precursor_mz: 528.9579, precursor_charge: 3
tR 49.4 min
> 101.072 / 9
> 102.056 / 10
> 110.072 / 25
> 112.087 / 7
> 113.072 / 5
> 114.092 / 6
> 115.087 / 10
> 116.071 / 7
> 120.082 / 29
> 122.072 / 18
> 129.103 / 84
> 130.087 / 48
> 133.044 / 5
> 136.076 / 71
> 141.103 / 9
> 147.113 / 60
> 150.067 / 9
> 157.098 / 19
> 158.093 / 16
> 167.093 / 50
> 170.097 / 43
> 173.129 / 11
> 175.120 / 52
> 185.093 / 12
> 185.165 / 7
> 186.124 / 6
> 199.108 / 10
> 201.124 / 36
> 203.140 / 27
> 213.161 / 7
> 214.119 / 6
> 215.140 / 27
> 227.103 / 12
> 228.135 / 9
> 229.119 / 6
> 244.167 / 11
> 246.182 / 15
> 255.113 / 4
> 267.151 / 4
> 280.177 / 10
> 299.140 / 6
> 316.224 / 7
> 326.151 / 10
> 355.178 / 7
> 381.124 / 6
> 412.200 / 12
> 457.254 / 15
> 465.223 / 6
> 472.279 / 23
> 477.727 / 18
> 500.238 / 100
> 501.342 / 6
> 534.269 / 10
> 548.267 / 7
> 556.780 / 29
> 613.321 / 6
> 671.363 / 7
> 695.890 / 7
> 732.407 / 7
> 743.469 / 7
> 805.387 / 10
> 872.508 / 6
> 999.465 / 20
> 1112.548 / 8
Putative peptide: H(cam)LREYQDLLNVK - moderate; or (cam)-HLREYQDLLNVK - very weak
Matched peaks (first sequence): immonium Q 101.072, immonium E 102.056, immonium H 110.072, immonium R-NH3 112.087, y(1)-H2O 129.103, y(1)-NH3 130.087, immonium Y 136.076, y(1) 147.113, a(1) 167.093, y(2) 246.182, a(2) 280.177, b(7)^2 500.238, b(8)-NH3^2 548.267, b(8)^2 556.780, b(9)^2 613.321, y(11)^2 695.890, b(7) 999.465, b(8) 1112.548

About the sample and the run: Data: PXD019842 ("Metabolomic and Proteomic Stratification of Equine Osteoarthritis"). Sample: Equus caballus. Sample details: material: synovial fluid; extract: ProteoMiner depleted. Peptides were generated by digestion with trypsin. The instrument was Q Exactive.